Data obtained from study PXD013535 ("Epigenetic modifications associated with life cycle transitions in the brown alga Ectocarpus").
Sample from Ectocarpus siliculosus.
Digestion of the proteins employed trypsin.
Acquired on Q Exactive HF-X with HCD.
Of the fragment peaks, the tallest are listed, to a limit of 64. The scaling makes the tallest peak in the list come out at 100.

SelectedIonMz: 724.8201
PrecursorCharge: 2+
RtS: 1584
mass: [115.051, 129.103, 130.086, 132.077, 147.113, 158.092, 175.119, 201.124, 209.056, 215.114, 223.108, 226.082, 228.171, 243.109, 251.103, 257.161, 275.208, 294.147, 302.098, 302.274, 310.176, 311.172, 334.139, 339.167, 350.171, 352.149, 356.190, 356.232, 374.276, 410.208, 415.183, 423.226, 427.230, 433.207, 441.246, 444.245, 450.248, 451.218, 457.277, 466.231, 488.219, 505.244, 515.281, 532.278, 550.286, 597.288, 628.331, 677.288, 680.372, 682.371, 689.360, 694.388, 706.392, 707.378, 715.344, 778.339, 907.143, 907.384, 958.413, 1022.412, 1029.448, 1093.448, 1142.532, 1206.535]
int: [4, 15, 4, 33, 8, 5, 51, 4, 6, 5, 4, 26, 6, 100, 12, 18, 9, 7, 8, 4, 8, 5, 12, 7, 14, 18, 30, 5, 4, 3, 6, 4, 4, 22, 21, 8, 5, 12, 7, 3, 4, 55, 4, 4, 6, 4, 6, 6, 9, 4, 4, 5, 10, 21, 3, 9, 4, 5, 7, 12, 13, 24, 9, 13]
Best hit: NQIADETGDPNM(+15.99)K, 99%
PTMs: oxidation on M12
Matched intensity: 50%
Backbone bonds with an ion: 9 of 12
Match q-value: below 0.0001
Protein: Alb3 homolog, thylakoidal inner membrane insertase (Alb3, D8LUC7)
Protein positions: 352-364
Species: Ectocarpus siliculosus
Measured neutral mass: 1447.626 Da
Interpreted peaks: 129.103 (y(1)-H2O), 130.086 (y(1)-NH3), 147.113 (y(1)), 215.114 (a(2)), 226.082 (b(2)-NH3), 243.109 (b(2)), 294.147 (y(2)), 339.167 (b(3)-NH3), 356.190 (b(3)), 410.208 (b(4)-NH3), 427.230 (b(4)), 441.246 (y(4)-CH4SO), 488.219 (y(4)-NH3), 505.244 (y(4)), 677.288 (y(6)), 778.339 (y(7)), 907.384 (y(8)), 958.413 (y(9)-CH4SO), 1022.412 (y(9)), 1029.448 (y(10)-CH4SO), 1093.448 (y(10)), 1142.532 (y(11)-CH4SO), 1206.535 (y(11))